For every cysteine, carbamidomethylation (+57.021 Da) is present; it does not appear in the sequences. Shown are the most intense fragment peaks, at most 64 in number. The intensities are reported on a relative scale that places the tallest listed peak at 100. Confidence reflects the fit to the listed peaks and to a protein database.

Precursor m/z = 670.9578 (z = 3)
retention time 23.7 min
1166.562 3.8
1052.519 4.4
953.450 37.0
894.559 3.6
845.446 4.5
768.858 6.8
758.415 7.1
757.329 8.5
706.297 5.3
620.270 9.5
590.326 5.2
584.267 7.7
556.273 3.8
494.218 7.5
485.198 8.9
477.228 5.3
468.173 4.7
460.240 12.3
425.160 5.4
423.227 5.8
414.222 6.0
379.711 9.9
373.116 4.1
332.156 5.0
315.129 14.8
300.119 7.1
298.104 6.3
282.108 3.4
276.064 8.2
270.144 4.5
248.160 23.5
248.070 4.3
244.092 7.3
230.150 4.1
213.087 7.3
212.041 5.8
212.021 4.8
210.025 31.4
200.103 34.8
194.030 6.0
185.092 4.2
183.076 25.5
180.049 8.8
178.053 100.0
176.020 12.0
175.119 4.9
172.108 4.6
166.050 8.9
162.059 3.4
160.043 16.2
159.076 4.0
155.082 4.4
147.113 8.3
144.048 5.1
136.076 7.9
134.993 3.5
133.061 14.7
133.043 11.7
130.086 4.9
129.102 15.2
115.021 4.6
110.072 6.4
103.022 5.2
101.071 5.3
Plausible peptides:
1. AQDCPDSANVPVHCPDTK | 0.99
PTMs: only the fixed ones
Error: -2.8 ppm
Explained intensity: 46%
Bonds covered: 11 of 17
What each peak is:
1166.562 3.8 (y10)
1052.519 4.4 (y9)
953.450 37.0 (y8)
894.559 3.6 (?)
845.446 4.5 (?)
768.858 6.8 (y14++)
758.415 7.1 (?)
757.329 8.5 (y6)
706.297 5.3 (internal-PVHCPD)
620.270 9.5 (y5)
590.326 5.2 (?)
584.267 7.7 (internal-PDSANV)
556.273 3.8 (?)
494.218 7.5 (internal-PVHC)
485.198 8.9 (internal-PDSAN)
477.228 5.3 (y8++)
468.173 4.7 (?)
460.240 12.3 (y4)
425.160 5.4 (?)
423.227 5.8 (?)
414.222 6.0 (?)
379.711 9.9 (?)
373.116 4.1 (internal-DCP)
332.156 5.0 (?)
315.129 14.8 (b3)
300.119 7.1 (internal-PDS)
298.104 6.3 (b3-NH3)
282.108 3.4 (internal-PDS-H2O)
276.064 8.2 (?)
270.144 4.5 (?)
248.160 23.5 (y2)
248.070 4.3 (?)
244.092 7.3 (?)
230.150 4.1 (y2-H2O)
213.087 7.3 (?)
212.041 5.8 (?)
212.021 4.8 (?)
210.025 31.4 (?)
200.103 34.8 (b2)
194.030 6.0 (?)
185.092 4.2 (?)
183.076 25.5 (b2-NH3)
180.049 8.8 (?)
178.053 100.0 (?)
176.020 12.0 (?)
175.119 4.9 (?)
172.108 4.6 (a2)
166.050 8.9 (?)
162.059 3.4 (?)
160.043 16.2 (?)
159.076 4.0 (?)
155.082 4.4 (?)
147.113 8.3 (y1)
144.048 5.1 (?)
136.076 7.9 (?)
134.993 3.5 (?)
133.061 14.7 (?)
133.043 11.7 (Imm-C(cam))
130.086 4.9 (y1-NH3)
129.102 15.2 (y1-H2O)
115.021 4.6 (?)
110.072 6.4 (Imm-H)
103.022 5.2 (?)
101.071 5.3 (Imm-Q)

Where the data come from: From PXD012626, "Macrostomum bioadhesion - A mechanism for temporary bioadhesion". Sample species: Macrostomum lignano. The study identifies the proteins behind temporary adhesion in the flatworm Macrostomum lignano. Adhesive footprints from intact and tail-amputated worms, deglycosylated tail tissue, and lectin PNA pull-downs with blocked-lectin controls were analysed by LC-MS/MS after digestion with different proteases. Recorded for this sample: strain: DV1; material: adhesive footprints. The proteins were cleaved with trypsin. Spectra were recorded on Q Exactive using HCD fragmentation.